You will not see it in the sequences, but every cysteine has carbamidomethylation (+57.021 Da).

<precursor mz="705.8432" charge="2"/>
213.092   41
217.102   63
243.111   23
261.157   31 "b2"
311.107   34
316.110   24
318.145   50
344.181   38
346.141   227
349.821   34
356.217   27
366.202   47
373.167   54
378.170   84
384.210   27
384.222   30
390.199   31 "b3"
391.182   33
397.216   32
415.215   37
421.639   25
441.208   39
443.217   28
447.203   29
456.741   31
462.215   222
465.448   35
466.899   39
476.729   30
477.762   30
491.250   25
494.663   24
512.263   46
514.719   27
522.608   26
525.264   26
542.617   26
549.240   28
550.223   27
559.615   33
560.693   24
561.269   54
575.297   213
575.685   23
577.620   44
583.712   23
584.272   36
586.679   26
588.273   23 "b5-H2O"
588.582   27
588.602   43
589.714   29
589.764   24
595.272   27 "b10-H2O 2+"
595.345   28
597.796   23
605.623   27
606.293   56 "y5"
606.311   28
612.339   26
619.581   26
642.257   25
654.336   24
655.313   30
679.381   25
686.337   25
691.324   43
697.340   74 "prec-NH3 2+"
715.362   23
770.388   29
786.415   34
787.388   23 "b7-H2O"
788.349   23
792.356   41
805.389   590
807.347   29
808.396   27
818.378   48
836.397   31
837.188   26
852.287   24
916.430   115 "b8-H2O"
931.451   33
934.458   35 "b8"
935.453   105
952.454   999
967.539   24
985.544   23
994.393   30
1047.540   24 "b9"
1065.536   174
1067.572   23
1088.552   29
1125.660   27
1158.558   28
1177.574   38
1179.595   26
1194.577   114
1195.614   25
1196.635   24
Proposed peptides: {"IFESEAKELCGK": 0.90}
Mods: only the fixed ones
Molecular formula: C61H99N15O21S
Monoisotopic mass: 1409.6861 Da
Precursor mass error: -10.1 ppm
Cleavages seen: 5 of 11
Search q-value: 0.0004
From protein: Storkhead box 1 (STOX1, A0AAA9SMG7)
Location: 541-552
Species: Bos taurus

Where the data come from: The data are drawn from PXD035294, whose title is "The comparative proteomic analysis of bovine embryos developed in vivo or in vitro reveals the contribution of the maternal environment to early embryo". Taxon: Bos taurus. Recorded for this sample: material: pool of 4 embryos; time: 8-12 cell stage. Digestion: trypsin. Instrument of acquisition: timsTOF.